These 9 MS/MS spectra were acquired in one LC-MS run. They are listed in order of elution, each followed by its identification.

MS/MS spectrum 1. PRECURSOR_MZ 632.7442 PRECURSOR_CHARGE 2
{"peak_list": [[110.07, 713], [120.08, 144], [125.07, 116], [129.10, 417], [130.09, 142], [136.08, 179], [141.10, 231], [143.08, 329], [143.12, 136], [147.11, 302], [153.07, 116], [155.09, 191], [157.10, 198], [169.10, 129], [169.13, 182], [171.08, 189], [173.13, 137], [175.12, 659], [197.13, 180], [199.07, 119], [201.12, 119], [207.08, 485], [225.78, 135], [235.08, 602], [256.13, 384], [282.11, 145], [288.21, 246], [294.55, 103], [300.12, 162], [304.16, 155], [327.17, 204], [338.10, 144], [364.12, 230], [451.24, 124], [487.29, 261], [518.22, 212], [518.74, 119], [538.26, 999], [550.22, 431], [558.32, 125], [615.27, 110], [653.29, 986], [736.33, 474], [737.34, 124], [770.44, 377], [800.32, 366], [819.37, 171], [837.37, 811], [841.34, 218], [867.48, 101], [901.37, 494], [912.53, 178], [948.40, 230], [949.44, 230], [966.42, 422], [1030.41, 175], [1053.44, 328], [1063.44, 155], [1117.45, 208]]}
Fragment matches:
- 175.12: y1 +R
- 304.16: y2 +E
- 451.24: y3 +F
- 538.26: y4 +S
- 653.29: y5 +D
- 800.32: y6 +M[+15.9949]
- 901.37: y7 +T
- 1030.41: y8 +E
- 1117.45: y9 +S
- 235.08: b2 +M[+15.9949]S
- 364.12: b3 +E
- 736.33: y6-CH4SO
- 837.37: y7-CH4SO
- 966.42: y8-CH4SO
- 1053.44: y9-CH4SO
- 550.22: y9-H2O 2+
- 171.08: b2-CH4SO
- 300.12: b3-CH4SO
- 207.08: a2
- 120.08: imm(F)
Proposed peptide: M[+15.9949]SETM[+15.9949]DSFER (prob. 0.99)

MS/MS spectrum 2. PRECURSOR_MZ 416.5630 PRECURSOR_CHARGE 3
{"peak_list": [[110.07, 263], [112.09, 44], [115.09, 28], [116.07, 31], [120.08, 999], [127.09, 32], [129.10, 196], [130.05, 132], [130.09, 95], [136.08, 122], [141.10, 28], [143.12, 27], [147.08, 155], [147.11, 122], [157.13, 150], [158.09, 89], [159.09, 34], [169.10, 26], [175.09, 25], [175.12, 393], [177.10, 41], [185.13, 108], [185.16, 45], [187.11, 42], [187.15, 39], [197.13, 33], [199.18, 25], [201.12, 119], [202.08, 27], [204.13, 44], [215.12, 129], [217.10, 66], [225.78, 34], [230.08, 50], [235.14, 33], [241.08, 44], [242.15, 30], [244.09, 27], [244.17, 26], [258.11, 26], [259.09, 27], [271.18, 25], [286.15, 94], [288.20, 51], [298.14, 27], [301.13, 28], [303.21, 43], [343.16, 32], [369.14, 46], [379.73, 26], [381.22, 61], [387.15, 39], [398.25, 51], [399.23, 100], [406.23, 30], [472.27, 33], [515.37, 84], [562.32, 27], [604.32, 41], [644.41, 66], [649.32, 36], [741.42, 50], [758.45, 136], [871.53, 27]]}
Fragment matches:
- 175.12: y1 +R
- 303.21: y2 +K
- 515.37: y4 +VI
- 644.41: y5 +E
- 758.45: y6 +N
- 379.73: y6 2+
- 871.53: y7 +L
- 158.09: y1-NH3
- 741.42: y6-NH3
- 343.16: internal-NDL
- 112.09: imm(R-NH3)
- 120.08: imm(F)
Proposed peptide: FNDLNEVIKR (prob. 0.99)

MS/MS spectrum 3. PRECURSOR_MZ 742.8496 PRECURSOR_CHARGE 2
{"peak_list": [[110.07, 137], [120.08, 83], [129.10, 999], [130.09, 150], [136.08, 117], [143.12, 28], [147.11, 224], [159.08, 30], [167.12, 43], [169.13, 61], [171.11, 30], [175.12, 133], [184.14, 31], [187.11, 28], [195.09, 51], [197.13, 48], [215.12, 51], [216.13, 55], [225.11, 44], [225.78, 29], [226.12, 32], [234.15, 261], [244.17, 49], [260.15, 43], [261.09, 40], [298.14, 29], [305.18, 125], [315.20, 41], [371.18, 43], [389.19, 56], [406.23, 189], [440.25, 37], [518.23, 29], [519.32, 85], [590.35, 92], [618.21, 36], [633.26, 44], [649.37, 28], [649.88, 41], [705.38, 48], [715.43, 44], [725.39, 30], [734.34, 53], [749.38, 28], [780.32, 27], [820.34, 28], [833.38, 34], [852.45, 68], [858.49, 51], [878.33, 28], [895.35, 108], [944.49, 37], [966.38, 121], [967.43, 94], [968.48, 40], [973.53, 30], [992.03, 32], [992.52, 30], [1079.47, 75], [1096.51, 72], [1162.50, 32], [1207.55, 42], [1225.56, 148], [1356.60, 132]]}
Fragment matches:
- 147.11: y1 +K
- 234.15: y2 +S
- 305.18: y3 +A
- 406.23: y4 +T
- 519.32: y5 +L
- 590.35: y6 +A
- 705.38: y7 +D
- 852.45: y8 +F
- 1096.51: y10 +ED
- 1225.56: y11 +E
- 1356.60: y12 +M
- 260.15: b2 +KM
- 389.19: b3 +E
- 518.23: b4 +E
- 633.26: b5 +D
- 780.32: b6 +F
- 895.35: b7 +D
- 966.38: b8 +A
- 1079.47: b9 +L
- 129.10: y1-H2O
- 130.09: y1-NH3
- 216.13: y2-H2O
- 1207.55: y11-H2O
- 371.18: b3-H2O
- 878.33: b7-NH3
- 1162.50: b10-H2O
- 734.34: precursor-NH3 2+
- 159.08: internal-AS
- 261.09: internal-ME
- 120.08: imm(F)
Proposed peptide: KMEEDFDALTASK (prob. 0.99)

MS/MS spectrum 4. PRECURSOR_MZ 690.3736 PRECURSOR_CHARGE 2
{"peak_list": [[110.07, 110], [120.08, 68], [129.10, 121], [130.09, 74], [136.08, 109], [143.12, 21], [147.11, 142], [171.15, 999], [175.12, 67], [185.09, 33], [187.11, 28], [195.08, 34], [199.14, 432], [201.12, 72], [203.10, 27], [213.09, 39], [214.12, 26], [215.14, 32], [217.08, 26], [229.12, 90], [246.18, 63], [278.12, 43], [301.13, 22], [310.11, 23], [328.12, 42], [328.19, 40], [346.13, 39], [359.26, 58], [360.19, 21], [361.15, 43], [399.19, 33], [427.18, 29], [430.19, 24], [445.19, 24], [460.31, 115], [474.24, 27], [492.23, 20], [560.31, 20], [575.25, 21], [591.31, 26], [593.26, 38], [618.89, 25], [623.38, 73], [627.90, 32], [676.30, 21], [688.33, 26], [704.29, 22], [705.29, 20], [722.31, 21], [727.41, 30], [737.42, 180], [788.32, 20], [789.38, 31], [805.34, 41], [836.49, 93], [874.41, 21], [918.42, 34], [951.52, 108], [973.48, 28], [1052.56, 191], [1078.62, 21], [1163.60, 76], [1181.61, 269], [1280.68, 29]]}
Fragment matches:
- 147.11: y1 +K
- 246.18: y2 +V
- 359.26: y3 +L
- 460.31: y4 +T
- 623.38: y5 +Y
- 737.42: y6 +N
- 836.49: y7 +V
- 951.52: y8 +D
- 1052.56: y9 +T
- 1181.61: y10 +E
- 591.31: y10 2+
- 1280.68: y11 +V
- 199.14: b2 +VV
- 328.19: b3 +E
- 129.10: y1-H2O
- 130.09: y1-NH3
- 1163.60: y10-H2O
- 171.15: a2
- 201.12: internal-VE-CO
- 214.12: internal-VN
- 215.14: internal-TL
- 217.08: internal-TD
- 229.12: internal-VE
- 278.12: internal-NY
- 328.12: internal-ETD-H2O
- 346.13: internal-ETD
- 430.19: internal-TDVN
- 445.19: internal-VETD
- 136.08: imm(Y)
Proposed peptide: VVETDVNYTLVK (prob. 0.99)

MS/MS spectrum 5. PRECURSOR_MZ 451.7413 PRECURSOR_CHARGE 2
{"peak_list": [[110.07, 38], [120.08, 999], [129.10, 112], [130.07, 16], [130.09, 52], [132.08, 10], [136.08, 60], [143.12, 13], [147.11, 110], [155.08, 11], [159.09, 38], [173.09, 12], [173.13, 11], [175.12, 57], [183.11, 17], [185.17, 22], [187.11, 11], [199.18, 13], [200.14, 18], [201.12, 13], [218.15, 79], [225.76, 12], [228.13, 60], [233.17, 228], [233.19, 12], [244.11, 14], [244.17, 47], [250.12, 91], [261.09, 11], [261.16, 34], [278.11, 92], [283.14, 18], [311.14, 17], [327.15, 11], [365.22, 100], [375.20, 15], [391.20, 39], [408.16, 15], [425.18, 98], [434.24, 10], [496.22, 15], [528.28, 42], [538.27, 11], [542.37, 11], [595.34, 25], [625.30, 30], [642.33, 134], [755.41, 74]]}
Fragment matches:
- 147.11: y1 +K
- 218.15: y2 +A
- 365.22: y3 +F
- 528.28: y4 +Y
- 642.33: y5 +N
- 755.41: y6 +L
- 261.16: b2 +FL
- 375.20: b3 +N
- 538.27: b4 +Y
- 129.10: y1-H2O
- 130.09: y1-NH3
- 200.14: y2-H2O
- 201.12: y2-NH3
- 625.30: y5-NH3
- 233.17: a2
- 228.13: internal-LN
- 250.12: internal-NY-CO
- 278.11: internal-NY
- 283.14: internal-YF-CO
- 311.14: internal-YF
- 425.18: internal-NYF
- 496.22: internal-NYFA
- 120.08: imm(F)
- 136.08: imm(Y)
Proposed peptide: FLNYFAK (prob. 0.99)

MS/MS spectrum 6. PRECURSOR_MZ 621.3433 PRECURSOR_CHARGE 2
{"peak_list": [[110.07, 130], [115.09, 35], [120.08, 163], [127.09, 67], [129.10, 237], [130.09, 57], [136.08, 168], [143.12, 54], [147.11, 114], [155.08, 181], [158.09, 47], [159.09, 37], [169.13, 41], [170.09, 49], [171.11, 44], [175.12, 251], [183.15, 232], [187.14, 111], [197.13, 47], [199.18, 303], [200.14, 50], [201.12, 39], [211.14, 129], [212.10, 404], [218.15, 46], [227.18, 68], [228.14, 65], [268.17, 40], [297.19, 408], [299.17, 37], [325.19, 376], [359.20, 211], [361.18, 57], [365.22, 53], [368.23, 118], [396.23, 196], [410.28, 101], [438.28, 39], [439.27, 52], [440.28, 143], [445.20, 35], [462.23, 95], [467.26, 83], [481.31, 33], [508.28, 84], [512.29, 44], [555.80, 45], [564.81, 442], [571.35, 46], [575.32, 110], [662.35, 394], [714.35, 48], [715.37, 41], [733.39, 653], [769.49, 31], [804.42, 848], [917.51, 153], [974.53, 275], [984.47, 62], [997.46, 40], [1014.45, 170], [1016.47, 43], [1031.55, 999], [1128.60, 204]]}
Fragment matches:
- 175.12: y1 +R
- 361.18: y3 +GE
- 462.23: y4 +T
- 575.32: y5 +L
- 662.35: y6 +S
- 733.39: y7 +A
- 804.42: y8 +A
- 917.51: y9 +L
- 974.53: y10 +G
- 1031.55: y11 +G
- 1128.60: y12 +P
- 564.81: y12 2+
- 211.14: b2 +LP
- 268.17: b3 +G
- 325.19: b4 +G
- 158.09: y1-NH3
- 445.20: y4-NH3
- 555.80: y12-H2O 2+
- 183.15: a2
- 297.19: a4
- 127.09: internal-PG-CO
- 143.12: internal-GL-CO
- 155.08: internal-PG
- 171.11: internal-GL
- 201.12: internal-SL
- 212.10: internal-PGG
- 228.14: internal-GGL
- 299.17: internal-GGLA
- 396.23: internal-PGGLA
- 467.26: internal-PGGLAA
Proposed peptide: LPGGLAASLTGER (prob. 0.99)

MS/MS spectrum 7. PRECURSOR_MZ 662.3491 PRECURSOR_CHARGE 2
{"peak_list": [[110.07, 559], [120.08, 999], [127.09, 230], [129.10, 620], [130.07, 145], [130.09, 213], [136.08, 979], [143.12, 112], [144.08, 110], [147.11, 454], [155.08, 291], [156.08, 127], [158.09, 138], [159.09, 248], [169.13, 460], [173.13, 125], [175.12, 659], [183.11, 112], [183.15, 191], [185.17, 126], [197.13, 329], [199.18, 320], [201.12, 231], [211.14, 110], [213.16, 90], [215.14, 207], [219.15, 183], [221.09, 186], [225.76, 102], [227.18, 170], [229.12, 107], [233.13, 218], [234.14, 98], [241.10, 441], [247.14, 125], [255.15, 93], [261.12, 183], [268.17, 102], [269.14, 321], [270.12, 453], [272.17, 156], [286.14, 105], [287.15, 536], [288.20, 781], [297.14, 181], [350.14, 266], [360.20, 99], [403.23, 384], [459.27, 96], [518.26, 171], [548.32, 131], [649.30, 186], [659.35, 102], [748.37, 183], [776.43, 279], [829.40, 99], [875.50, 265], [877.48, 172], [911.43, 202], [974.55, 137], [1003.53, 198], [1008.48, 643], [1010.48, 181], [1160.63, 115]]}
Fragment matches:
- 175.12: y1 +R
- 272.17: y2 +P
- 548.32: y4 +YI
- 776.43: y6 +DI
- 875.50: y7 +V
- 974.55: y8 +V
- 1160.63: y10 +GE
- 221.09: b2 +YG
- 350.14: b3 +E
- 158.09: y1-NH3
- 255.15: y2-NH3
- 286.14: internal-GEV
- 136.08: imm(Y)
Proposed peptide: YGEVVDIYIPR (prob. 0.99)

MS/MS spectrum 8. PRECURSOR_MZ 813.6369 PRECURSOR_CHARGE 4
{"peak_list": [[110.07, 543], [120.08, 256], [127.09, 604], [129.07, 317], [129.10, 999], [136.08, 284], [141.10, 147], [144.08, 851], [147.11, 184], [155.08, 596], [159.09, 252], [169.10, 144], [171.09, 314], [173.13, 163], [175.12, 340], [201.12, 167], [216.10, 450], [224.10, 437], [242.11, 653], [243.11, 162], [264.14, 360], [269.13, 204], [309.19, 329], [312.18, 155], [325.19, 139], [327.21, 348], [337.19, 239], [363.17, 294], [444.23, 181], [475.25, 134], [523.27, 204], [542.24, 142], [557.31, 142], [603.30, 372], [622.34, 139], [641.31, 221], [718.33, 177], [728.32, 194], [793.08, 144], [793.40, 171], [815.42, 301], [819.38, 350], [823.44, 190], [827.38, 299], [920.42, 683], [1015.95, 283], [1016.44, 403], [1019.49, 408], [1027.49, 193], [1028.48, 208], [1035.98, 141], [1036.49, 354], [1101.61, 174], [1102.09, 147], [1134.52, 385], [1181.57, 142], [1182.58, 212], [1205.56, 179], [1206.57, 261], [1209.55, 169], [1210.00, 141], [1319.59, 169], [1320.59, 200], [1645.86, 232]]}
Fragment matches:
- 175.12: y1 +R
- 312.18: y2 +H
- 475.25: y3 +Y
- 603.30: y4 +Q
- 718.33: y5 +D
- 819.38: y6 +T
- 920.42: y7 +T
- 1019.49: y8 +V
- 1134.52: y9 +D
- 1205.56: y10 +A
- 1319.59: y11 +N
- 1035.98: y19 2+
- 155.08: b2 +GP
- 242.11: b3 +S
- 1181.57: b11
- 1027.49: y19-NH3 2+
- 224.10: b3-H2O
- 337.19: b4-H2O
- 523.27: b5-H2O
- 127.09: a2
- 129.07: internal-AG
- 173.13: internal-SI-CO
- 201.12: internal-SI
- 243.11: internal-NQ
- 269.13: internal-PGN
- 110.07: imm(H)
- 120.08: imm(F)
- 136.08: imm(Y)
- 159.09: imm(W)
- 1206.57: y10 13C
- 1320.59: y11 13C
Proposed peptide: GPSIWDAFAHVPGNIAGNQNADVTTDQYHR (prob. 0.90)

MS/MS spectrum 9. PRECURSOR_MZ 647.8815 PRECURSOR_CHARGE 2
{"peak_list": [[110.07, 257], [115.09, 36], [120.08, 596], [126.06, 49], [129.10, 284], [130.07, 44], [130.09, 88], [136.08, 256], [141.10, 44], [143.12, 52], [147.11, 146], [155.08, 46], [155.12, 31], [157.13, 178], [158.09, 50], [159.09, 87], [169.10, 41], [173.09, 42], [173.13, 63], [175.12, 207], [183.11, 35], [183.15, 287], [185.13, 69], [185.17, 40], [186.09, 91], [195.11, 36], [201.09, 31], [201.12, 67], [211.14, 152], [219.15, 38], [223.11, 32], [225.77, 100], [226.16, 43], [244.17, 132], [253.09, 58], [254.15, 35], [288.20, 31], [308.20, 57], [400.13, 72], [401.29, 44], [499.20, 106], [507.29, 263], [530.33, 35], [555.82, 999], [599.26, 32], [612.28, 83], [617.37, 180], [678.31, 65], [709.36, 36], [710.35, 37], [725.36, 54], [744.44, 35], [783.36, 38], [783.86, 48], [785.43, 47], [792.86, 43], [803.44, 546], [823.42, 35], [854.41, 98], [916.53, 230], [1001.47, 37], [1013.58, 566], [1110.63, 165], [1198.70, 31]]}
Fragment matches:
- 175.12: y1 +R
- 288.20: y2 +L
- 401.29: y3 +I
- 530.33: y4 +E
- 617.37: y5 +S
- 803.44: y6 +W
- 916.53: y7 +I
- 1013.58: y8 +P
- 507.29: y8 2+
- 1110.63: y9 +P
- 555.82: y9 2+
- 185.13: b2 +AL
- 158.09: y1-NH3
- 785.43: y6-H2O
- 157.13: a2
- 183.15: internal-LP-CO
- 195.11: internal-PP
- 211.14: internal-LP
- 308.20: internal-LPP
- 159.09: imm(W)
Proposed peptide: ALPPIWSEILR (prob. 0.99)

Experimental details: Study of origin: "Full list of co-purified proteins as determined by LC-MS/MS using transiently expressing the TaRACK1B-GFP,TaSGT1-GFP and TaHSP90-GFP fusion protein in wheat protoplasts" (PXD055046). Organism: Triticum aestivum. Conditions of this sample: material: protoplasts; genotype: transient expression of TaSGT1-GFP; treatment: bait TaSGT1-GFP; time: 16 h after transfection; extract: immunoprecipitation eluate. The protease used was trypsin. Ion dissociation was performed by HCD.